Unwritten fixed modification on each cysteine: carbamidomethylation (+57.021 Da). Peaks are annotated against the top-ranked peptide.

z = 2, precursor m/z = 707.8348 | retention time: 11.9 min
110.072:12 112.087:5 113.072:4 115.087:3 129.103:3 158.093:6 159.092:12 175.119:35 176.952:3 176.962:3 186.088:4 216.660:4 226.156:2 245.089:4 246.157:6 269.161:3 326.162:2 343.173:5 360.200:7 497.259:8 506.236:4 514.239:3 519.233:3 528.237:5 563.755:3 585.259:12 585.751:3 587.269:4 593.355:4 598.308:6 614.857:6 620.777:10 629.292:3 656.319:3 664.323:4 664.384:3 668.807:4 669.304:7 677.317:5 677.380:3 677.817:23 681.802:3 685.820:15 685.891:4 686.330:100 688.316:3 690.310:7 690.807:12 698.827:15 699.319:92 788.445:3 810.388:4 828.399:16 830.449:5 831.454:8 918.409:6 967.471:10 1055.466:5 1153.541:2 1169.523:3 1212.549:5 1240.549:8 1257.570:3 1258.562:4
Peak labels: y1 (175.119), y2 (246.157), y3 (360.200), y4 (497.259), y5 (598.308), y7 (828.399), b3 (245.089), b5 (587.269), b8 (918.409), b9 (1055.466), b9^2 (528.237), b10^2 (585.259), b11 (1240.549), b11^2 (620.777), y1-NH3 (158.093), y3-NH3 (343.173), y7-H2O (810.388), y8-NH3 (967.471), b9-H2O^2 (519.233), a11 (1212.549), p-H2O^2 (698.827), p-NH3^2 (699.319), int NA (186.088), immonium H (110.072), immonium R-NH3 (112.087), immonium W (159.092)
Match: [Carbamyl]-GGSWRETTHNAR (confidence 0.75)

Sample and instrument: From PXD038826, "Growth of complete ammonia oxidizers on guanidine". The sample under study is from Candidatus Nitrospira inopinata. Protein cleavage by trypsin. How were the spectra acquired? On Q Exactive HF, using HCD.